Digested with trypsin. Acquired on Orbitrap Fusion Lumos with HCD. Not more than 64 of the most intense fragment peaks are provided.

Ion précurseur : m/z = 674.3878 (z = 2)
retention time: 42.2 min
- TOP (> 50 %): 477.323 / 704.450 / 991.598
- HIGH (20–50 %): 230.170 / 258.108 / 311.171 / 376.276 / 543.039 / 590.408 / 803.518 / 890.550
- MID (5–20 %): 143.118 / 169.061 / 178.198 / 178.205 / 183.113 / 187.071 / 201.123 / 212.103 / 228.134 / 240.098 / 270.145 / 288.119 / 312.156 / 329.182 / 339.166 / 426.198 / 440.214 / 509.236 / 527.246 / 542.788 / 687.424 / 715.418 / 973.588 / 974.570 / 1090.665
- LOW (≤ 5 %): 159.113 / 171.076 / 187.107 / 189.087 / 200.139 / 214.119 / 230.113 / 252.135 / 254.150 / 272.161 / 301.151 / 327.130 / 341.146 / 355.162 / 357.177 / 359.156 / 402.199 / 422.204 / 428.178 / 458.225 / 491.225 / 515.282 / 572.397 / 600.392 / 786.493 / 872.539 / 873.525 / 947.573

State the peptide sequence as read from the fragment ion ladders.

The 2+ precursor at m/z 674.3878 corresponds to a neutral mass of 1346.761 Da.

Series: y; read from: C-terminus; start: water plus a proton (19.018):
y1 376.276: +357.258 = K(+229.16)
y2 477.323: +101.047 = T
y3 590.408: +113.085 = L/I
y4 704.450: +114.042 = N
y5 803.518: +99.068 = V
y6 890.550: +87.032 = S
y7 991.598: +101.048 = T
y8 1090.665: +99.067 = V
From the end of the y ladder to the whole peptide (MH+): 257.10 = possibly A + W, or C(+57.02) + P, or E + Q (order not shown)

Start at 1.007 (a proton) and follow the b series from the N-terminus:
b? 187.071: +186.064 = possibly W, or A + D, or E + G (order not shown)
b? 258.108: +71.037 = A
b? 357.177: +99.069 = V
b? 458.225: +101.048 = T

Partial sequence: <186.064>AVTSVNLTK[TMT6plex]. Read L as L or I.

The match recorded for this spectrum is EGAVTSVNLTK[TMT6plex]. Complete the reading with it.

186.064 = EG (calculated 186.064)
Peptide mass: 1346.761 Da (calculated).

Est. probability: 0.99
Identified fragments: 704.450 y4, 477.323 y2, 991.598 y7, 376.276 y1, 890.550 y6, 590.408 y3, 258.108 b3, 803.518 y5, 230.170 intact tag, 187.071 b2, 687.424 y4-NH3, 329.182 a4, 440.214 b5-H2O, 240.098 b3-H2O, 201.123 internal VT, 169.061 b2-H2O, 973.588 y7-H2O, 183.113 internal VT-H2O, 339.166 b4-H2O, 974.570 y7-NH3, 228.134 internal NL, 1090.665 y8, 527.246 b6-H2O, 200.139 internal NL-CO, 872.539 y6-H2O, 786.493 y5-NH3, 171.076 internal TS-H2O, 873.525 y6-NH3, 214.119 internal VN, 301.151 internal SVN, 357.177 b4, 189.087 internal TS, 272.161 internal AVT, 230.113 a3, 402.199 internal TSVN, 159.113 internal SV-CO, 572.397 y3-H2O, 187.107 internal SV, 254.150 internal AVT-H2O, 458.225 b5